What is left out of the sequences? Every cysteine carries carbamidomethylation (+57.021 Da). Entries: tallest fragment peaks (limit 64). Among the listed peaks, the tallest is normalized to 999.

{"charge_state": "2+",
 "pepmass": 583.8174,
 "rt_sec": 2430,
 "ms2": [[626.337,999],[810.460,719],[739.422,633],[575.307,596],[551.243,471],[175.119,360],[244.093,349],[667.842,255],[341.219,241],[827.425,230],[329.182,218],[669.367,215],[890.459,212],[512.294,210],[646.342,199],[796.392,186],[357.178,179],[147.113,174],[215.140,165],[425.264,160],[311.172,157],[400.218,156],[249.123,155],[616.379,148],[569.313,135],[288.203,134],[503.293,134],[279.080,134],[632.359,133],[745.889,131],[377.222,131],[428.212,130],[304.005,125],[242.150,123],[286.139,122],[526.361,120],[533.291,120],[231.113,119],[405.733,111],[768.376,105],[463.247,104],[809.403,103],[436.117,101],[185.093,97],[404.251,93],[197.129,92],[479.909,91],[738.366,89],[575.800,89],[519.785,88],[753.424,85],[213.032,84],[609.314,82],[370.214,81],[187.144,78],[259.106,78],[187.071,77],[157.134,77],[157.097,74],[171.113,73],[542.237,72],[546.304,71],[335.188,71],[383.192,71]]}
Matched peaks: int. GL at 171.113 | y1+ at 175.119 | b2+ at 187.071 | int. GLA at 242.150 | b3+ at 244.093 | int. DGL at 286.139 | y2+ at 288.203 | a4+ at 329.182 | b4+ at 357.178 | y7++ at 370.214 | a5+ at 400.218 | y8++ at 405.733 | y3+ at 425.264 | b5+ at 428.212 | y4+ at 512.294 | y5+ at 569.313 | precursor-NH3++ at 575.307 | y6-NH3+ at 609.314 | y6+ at 626.337 | y7+ at 739.422 | y8+ at 810.460
Ranked matches: {"ADGLALGGSHLR": "99%"}
PTMs: none | Chemical formula: C49H83N17O16 | Calculated monoisotopic mass: 1165.6204 Da | Precursor error: -0.1 ppm | Explained intensity: 49% | Bonds covered: 10 of 11 | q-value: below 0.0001 | Protein match: Ribonucleoprotein PTB-binding 1 (RAVER1, A0A3Q1MGH1) | Organism: Bos taurus | Measured neutral mass: 1165.620 Da
Apparently also in the isolation window: EFSGNVESGLK (2+, m/z 583.79): y1+ at 147.113 | y4+ at 404.251 | y5+ at 533.291 | y6+ at 632.359 | y9+ at 890.459

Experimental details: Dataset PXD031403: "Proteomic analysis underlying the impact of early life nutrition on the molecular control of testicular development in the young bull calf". The biological source of the sample is Bos taurus. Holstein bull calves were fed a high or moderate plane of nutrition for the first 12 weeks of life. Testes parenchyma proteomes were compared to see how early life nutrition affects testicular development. Testis tissue homogenized, digested with PreOmics iST kit; label-free DDA on Q Exactive HF-X with M-Class UPLC, C18 column, 85 min gradient. Experimental condition: material: testes parenchyma. Enzymatic digestion was performed using trypsin. Fragmentation method: HCD.